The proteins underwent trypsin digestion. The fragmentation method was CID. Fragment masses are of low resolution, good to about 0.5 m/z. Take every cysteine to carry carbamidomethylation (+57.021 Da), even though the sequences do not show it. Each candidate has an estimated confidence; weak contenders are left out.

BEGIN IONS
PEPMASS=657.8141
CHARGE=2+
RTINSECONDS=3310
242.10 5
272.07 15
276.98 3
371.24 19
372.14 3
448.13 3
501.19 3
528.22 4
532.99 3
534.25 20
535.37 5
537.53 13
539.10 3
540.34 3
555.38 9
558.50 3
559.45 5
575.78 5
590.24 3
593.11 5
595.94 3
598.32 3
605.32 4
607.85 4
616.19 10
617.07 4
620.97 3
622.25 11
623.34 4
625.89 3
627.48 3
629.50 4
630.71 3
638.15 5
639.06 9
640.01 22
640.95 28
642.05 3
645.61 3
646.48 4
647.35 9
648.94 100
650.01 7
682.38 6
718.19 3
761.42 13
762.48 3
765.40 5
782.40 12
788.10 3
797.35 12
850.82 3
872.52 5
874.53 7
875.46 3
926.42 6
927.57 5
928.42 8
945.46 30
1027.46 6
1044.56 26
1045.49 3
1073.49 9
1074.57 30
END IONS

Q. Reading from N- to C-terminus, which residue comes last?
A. Residue: lysine (K).

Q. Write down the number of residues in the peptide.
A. Its length is 11 residues.

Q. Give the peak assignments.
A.
parent-H2O++ 648.94
b3-H2O 371.24
y9++ 537.53
y7 797.35
b5-NH3 616.19
y9 1073.49
y8 926.42
y6 682.38
b2 242.10
y8 13C 927.57
b5-NH3 13C 617.07
a5 605.32
y4 448.13
b4-NH3 501.19

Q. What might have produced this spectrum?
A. QIFEDFSDVSK
Chance of being right: 99%
Competing matches: none close

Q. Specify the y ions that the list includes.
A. y4, y6, y7, y8 and y9.

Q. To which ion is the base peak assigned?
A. m/z 648.94 = parent-H2O++; the whole peptide after loss of water.

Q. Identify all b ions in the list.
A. b2.

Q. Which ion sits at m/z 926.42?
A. You are looking at y8 at m/z 926.42, which corresponds to the last 8 residues (EDFSDVSK), charge 1+.